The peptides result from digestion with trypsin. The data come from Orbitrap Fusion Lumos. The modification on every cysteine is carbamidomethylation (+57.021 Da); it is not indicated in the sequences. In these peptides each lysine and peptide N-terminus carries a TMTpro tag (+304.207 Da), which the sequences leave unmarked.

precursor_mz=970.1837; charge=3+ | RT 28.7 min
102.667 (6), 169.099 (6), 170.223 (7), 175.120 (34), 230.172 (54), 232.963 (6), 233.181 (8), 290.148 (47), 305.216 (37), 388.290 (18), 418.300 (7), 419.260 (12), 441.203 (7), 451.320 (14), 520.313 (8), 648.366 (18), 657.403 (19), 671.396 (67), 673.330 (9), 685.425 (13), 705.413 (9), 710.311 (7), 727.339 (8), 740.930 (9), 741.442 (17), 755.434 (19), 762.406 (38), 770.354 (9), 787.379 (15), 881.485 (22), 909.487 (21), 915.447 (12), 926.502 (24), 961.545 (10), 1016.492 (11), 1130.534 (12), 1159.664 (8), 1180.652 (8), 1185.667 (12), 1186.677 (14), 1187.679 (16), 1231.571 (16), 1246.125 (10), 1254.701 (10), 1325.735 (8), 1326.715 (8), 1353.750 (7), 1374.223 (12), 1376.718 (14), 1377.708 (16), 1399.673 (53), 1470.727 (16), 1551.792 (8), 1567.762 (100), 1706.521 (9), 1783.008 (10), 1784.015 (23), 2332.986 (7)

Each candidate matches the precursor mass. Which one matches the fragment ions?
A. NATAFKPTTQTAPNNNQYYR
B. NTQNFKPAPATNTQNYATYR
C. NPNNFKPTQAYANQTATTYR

Option B. Matched b and y ions: 2 for A, 16 for B and 2 for C.

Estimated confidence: confident, 99%
Fragment ions:
| m/z | ion |
|---|---|
| 175.120 | y1 |
| 673.330 | y5 |
| 787.379 | y6 |
| 915.447 | y7 |
| 1016.492 | y8 |
| 1130.534 | y9 |
| 1231.571 | y10 |
| 1399.673 | y12 |
| 1470.727 | y13 |
| 1567.762 | y14 |
| 419.260 | b1 |
| 520.313 | b2 |
| 648.366 | b3 |
| 762.406 | b4 |
| 909.487 | b5 |
| 671.396 | b6++ |
| 755.434 | b8++ |
| 770.354 | y6-NH3 |
| 727.339 | y13-NH3++ |
| 881.485 | b11-NH3++ |
| 169.099 | int PA |
| 305.216 | tag ion |